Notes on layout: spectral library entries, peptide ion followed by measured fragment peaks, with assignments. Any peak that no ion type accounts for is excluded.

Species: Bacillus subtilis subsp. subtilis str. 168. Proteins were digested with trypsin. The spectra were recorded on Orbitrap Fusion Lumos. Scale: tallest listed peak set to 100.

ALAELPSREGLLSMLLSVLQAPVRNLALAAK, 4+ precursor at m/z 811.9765
157.1335,24.2 <a2+>
185.1285,19.3 <b2+>
256.1656,11.2 <b3+>
314.1714,9.0 <int LAE>
385.2083,21.7 <b4+>
470.2975,7.8 <a5+>
498.2928,19.7 <b5+>
526.8330,5.9 <y10++>
562.3514,11.9 <y11++>
569.3171,10.6 <b11++>
625.8591,12.2 <b12++>
626.3813,18.1 <y12++>
660.3701,21.1 <b13-H2O++>
669.3752,18.8 <b13++>
682.9227,57.7 <y13++>
725.8901,21.6 <b14-H2O++>
732.4572,33.3 <y14++>
734.8957,8.7 <b14++>
775.9731,100.0 <y15++>
791.4376,31.9 <b15++>
807.7250,6.6 <parent-NH3++++>
832.5151,78.7 <y16++>
847.9799,20.6 <b16++>
882.4894,6.6 <b17-H2O++>
889.0573,55.0 <y17++>
891.4957,11.3 <b17++>
916.5376,86.7 <y26+++>
932.0248,11.7 <b18-H2O++>
954.2323,27.9 <y27+++>
997.2465,27.5 <y28+++>
1020.9260,40.7 <y29+++>
1024.5431,6.0 <b10+>
1054.6356,8.6 <y20++>
1137.6270,18.6 <b11+>
1250.7114,10.1 <b12+>
1337.7416,5.7 <b13+>
1468.7841,7.9 <b14+>
Match probability: 0.99

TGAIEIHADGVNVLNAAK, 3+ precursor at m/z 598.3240
131.0814,33.2 <a2+>
159.0763,100.0 <b2+>
201.1231,17.5 <y2-NH3+>
230.1134,70.3 <b3+>
272.1604,12.9 <y3-NH3+>
315.2026,20.1 <a4+>
343.1979,16.5 <b4+>
403.2304,14.4 <y4+>
516.3140,46.2 <y5+>
592.3201,23.8 <parent-H2O+++>
592.6521,42.5 <parent-NH3+++>
604.8231,47.7 <y12++>
615.3835,17.4 <y6+>
639.3279,10.5 <b13++>
661.3652,32.6 <y13++>
717.3778,11.3 <y14-NH3++>
725.8863,68.5 <y14++>
729.4249,50.9 <y7+>
782.4282,96.7 <y15++>
817.9468,84.8 <y16++>
846.4576,86.9 <y17++>
885.5166,18.7 <y9+>
965.4708,12.7 <b10+>
1071.5792,34.5 <y11+>
1208.6359,10.6 <y12+>
1209.6411,10.9 <y12+ M+1>
Match probability: 0.99